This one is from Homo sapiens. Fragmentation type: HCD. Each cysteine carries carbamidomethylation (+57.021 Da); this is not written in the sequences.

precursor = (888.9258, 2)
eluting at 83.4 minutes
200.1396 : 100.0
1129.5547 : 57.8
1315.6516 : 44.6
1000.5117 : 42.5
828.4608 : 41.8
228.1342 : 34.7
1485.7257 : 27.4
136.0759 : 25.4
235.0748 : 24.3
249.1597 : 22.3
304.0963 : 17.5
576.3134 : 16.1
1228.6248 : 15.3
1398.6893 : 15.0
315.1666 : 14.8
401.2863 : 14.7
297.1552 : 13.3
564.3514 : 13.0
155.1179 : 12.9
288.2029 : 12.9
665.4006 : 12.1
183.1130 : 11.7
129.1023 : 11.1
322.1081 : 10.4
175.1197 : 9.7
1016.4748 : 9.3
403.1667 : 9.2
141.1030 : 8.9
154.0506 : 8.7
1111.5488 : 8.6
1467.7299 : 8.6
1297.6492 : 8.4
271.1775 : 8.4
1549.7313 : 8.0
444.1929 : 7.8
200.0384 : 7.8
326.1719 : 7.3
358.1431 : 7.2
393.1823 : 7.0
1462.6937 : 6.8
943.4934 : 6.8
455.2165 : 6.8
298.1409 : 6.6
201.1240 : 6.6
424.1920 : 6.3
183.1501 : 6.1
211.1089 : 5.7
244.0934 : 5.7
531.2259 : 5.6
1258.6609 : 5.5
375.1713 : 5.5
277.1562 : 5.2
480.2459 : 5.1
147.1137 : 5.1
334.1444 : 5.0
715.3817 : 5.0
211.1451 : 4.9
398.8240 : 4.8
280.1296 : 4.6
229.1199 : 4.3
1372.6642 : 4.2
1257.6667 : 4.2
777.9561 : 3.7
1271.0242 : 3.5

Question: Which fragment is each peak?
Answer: y2 at 288.2029, y3 at 401.2863, y4 at 564.3514, y5 at 665.4006, y6 at 828.4608, y7 at 943.4934, y8 at 1000.5117, y9 at 1129.5547, y10 at 1228.6248, y11 at 1315.6516, y12 at 1462.6937, y13 at 1549.7313, b2 at 228.1342, b3 at 315.1666, y2-NH3 at 271.1775, y9-H2O at 1111.5488, y11-H2O at 1297.6492, y12-CH4SO at 1398.6893, y13-CH4SO at 1485.7257, b2-NH3 at 211.1089, b3-H2O at 297.1552, b3-NH3 at 298.1409, b4-H2O at 444.1929, b5-H2O at 531.2259, a2 at 200.1396, IS-H2O internal at 183.1130, IS internal at 201.1240, VE internal at 229.1199, SM[Oxidation] internal at 235.0748, YL-CO internal at 249.1597, YL internal at 277.1562, SM[Oxidation]S-H2O internal at 304.0963, SM[Oxidation]S internal at 322.1081, M[Oxidation]SV internal at 334.1444, Imm-Y at 136.0759

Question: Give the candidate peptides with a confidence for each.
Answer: NISM[Oxidation]SVEGDYTYLRI (confidence 0.99)

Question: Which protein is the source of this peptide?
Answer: FACT complex subunit SPT16 (SUPT16H, Q9Y5B9), residues 556 to 570.

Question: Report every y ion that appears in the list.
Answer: y2, y3, y4, y5, y6, y7, y8, y9, y10, y11, y12 and y13.

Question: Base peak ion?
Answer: The signal at m/z 200.1396 corresponds to a2, namely the first 2 residues (NI), charge 1+, minus CO.

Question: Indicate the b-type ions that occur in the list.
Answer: b2 and b3.